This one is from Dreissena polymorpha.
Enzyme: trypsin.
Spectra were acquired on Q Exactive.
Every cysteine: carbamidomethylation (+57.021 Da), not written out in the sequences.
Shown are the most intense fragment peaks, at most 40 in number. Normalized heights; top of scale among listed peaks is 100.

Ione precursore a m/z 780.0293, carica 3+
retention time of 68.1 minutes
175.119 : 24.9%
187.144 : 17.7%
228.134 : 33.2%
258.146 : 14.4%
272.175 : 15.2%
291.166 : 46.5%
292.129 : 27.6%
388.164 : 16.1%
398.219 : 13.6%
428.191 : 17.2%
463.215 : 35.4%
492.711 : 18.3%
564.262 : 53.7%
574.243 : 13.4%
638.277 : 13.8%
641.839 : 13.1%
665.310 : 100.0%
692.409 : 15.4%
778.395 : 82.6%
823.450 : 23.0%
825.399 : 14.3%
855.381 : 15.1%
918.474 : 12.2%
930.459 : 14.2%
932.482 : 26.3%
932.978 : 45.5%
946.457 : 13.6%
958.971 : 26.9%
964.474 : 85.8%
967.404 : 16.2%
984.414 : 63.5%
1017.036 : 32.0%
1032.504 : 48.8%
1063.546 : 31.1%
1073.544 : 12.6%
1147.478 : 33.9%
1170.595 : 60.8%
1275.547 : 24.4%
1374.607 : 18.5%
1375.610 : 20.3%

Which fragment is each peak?
291.166 -> y(3) +GSK; 463.215 -> y(5) +GD; 564.262 -> y(6) +T; 665.310 -> y(7) +T; 778.395 -> y(8) +L; 964.474 -> y(9) +W; 1063.546 -> y(10) +V; 398.219 -> b(3) +FLH; 855.381 -> b(7); 428.191 -> b(7)++; 984.414 -> b(8) +E; 492.711 -> b(8)++; 1147.478 -> b(9) +Y; 574.243 -> b(9)++; 1275.547 -> b(10) +Q; 638.277 -> b(10)++; 1374.607 -> b(11) +V; 946.457 -> y(9)-H2O; 228.134 -> internal QV; 292.129 -> internal YQ; 1375.610 -> b(11) iso1

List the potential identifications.
FLHNNNDEYQVWLTTGDGSK, 0.99

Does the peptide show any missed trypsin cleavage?
No site was missed.

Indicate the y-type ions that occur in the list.
y3, y5, y6, y7, y8, y9 and y10.

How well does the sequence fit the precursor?
theoretical_mz=780.0293; error=-0.1 ppm.

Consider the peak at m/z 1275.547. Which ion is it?
The annotation at m/z 1275.547 is b(10), which stands for the first 10 residues (FLHNNNDEYQ), charge 1+.